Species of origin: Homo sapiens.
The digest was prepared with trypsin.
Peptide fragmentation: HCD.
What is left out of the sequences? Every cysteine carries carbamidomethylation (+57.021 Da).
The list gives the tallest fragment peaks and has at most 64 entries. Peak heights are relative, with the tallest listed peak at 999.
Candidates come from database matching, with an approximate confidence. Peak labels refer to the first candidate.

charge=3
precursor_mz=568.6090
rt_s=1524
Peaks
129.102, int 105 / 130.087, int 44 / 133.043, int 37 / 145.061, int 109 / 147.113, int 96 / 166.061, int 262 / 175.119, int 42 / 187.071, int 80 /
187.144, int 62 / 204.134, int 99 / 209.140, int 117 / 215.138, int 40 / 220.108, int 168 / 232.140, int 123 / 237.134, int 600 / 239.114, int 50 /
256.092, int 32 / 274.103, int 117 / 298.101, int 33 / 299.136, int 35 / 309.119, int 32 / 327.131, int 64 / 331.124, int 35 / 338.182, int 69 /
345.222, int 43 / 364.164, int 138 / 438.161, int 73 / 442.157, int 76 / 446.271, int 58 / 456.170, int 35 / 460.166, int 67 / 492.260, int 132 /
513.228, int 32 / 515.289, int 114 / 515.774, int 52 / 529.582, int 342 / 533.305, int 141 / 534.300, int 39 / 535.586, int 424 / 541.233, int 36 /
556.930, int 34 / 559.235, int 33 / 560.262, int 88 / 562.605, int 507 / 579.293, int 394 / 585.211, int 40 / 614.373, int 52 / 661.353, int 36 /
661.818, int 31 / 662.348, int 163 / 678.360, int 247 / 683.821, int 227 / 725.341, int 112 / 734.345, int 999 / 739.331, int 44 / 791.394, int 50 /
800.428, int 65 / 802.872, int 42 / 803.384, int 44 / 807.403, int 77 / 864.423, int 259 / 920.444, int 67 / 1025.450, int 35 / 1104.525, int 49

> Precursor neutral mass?
The neutral mass is 1702.805 Da, from (m/z − 1.00728) × 3.

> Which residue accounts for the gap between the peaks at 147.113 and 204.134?
The gap amounts to 57.021; the matching residue is glycine (G) at residue mass 57.021.

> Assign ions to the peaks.
y1 at 147.11 | y2 at 204.13 | y3 at 364.16 | y9 at 1025.45 | y9++ at 513.23 | y12++ at 683.82 | y13++ at 734.35 | y14++ at 802.87 | y14+++ at 535.59 | b2 at 237.13 | b3 at 338.18 | y1-H2O at 129.10 | y1-NH3 at 130.09 | y13-H2O++ at 725.34 | b6-H2O at 661.35 | b12-H2O++ at 661.82 | a2 at 209.14 | parent-H2O+++ at 562.61 | int. HT at 239.11 | immonium C(cam) at 133.04

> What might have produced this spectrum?
VHTGQRPFSCGICGK
Confidence: 0.99